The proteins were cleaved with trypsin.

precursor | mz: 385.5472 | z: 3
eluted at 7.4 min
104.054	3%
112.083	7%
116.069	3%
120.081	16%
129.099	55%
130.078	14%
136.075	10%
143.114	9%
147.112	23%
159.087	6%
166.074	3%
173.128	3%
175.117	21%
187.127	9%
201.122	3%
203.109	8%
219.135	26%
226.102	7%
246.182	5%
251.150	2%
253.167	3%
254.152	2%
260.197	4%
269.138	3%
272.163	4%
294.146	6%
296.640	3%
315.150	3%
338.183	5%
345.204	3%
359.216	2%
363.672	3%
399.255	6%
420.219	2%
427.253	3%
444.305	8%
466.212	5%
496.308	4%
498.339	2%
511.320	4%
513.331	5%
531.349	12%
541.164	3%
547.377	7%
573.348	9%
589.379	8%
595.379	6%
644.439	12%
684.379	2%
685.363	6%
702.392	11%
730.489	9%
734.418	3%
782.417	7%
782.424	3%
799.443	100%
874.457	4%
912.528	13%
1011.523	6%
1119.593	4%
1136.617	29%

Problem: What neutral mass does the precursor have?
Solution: The expression (m/z − 1.00728) × 3 evaluates to 1153.620 Da.

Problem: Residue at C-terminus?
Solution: Arginine, R.

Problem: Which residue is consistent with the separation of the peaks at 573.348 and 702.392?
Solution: Between the peaks lies a gap of 129.044, matching glutamate (E), for which the residue mass is 129.043.

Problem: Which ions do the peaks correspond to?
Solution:
y1	175.12
y3	444.31
y4	573.35
y5	702.39
y6	799.44
y7	912.53
y5-18	684.38
y5-17	685.36
y6-17	782.42
b3-18	338.18

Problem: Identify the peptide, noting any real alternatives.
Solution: QNIPEELRR (prob. 99%)

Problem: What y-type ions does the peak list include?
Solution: y1, y3, y4, y5, y6 and y7.

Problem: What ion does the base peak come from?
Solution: The signal at m/z 799.443 is annotated y6: the last 6 residues (PEELRR), charge 1+.

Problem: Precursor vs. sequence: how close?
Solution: Calculated m/z: 385.5474; error: -0.5 ppm.